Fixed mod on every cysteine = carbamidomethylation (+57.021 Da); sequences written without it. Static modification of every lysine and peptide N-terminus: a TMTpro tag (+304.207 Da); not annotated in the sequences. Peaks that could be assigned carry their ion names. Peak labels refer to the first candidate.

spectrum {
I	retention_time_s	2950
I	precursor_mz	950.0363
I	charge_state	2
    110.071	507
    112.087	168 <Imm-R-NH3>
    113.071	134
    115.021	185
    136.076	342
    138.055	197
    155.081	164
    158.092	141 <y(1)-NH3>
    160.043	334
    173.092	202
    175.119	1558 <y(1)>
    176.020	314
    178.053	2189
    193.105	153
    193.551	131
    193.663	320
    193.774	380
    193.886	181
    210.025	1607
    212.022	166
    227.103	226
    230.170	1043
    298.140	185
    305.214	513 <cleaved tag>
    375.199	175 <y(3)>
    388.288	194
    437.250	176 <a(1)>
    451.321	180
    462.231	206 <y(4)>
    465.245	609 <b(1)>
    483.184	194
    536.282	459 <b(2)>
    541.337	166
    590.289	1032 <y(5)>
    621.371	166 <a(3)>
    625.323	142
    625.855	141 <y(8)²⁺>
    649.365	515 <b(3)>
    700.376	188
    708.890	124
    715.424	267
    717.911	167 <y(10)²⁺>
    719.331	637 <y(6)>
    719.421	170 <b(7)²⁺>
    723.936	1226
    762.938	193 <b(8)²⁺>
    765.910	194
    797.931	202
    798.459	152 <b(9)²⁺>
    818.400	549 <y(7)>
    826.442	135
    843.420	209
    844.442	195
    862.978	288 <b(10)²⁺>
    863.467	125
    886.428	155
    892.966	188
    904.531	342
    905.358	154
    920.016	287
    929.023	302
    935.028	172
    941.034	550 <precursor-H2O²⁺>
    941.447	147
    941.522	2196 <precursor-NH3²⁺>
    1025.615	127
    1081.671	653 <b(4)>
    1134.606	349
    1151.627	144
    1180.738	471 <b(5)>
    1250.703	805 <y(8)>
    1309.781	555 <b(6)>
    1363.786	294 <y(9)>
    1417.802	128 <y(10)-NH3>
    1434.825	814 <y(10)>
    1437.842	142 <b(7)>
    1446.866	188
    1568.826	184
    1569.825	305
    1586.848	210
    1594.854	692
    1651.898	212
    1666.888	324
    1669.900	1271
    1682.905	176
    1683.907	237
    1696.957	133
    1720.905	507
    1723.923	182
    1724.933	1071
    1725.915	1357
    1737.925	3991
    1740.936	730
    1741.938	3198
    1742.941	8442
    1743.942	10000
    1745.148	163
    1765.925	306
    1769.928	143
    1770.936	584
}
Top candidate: CAIKVEQSAER [0.99]
Calculated monoisotopic mass: 1898.0541 Da; Backbone bonds with an ion: 10 of 10; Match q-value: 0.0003; Observed mass: 1898.058 Da; Order taken from the database: none

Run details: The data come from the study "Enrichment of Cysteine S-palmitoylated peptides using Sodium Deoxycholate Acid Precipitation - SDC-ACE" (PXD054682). Organisms in this study: Acyrthosiphon pisum and Mus musculus. enzyme=trypsin. Frag. method: HCD.